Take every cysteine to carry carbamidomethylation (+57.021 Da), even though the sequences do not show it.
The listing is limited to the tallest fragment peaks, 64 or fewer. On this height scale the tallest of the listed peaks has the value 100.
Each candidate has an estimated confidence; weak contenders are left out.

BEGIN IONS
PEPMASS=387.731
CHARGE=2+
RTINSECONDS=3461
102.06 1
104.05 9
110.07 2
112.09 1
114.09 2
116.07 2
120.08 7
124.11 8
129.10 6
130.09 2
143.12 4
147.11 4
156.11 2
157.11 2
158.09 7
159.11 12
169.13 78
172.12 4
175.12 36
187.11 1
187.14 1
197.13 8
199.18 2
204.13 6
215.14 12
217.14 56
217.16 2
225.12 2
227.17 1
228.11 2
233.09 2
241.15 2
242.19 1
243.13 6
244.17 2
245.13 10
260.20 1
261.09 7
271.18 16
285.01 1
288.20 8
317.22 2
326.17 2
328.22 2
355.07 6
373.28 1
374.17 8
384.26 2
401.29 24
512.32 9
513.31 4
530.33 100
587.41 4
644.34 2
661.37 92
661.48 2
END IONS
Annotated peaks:
147.11: y1 +K
204.13: y2 +G
317.22: y3 +L
530.33: y5 +VN
661.37: y6 +M
245.13: b2 +LM
129.10: y1-H2O
130.09: y1-NH3
187.11: y2-NH3
513.31: y5-NH3
644.34: y6-NH3
217.14: a2
104.05: imm. M
Sequences that fit:
1. LMVNLGK | 0.98
Theoretical neutral mass: 773.4469 Da
Order taken from the database: V3-N4

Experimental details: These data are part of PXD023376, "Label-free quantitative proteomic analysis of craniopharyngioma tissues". Source organism: Homo sapiens. Recorded for this sample: material: tumor tissue; clinical group: papillary craniopharyngioma. Digested with trypsin. The spectra come from Q Exactive Plus, and fragmentation was by HCD.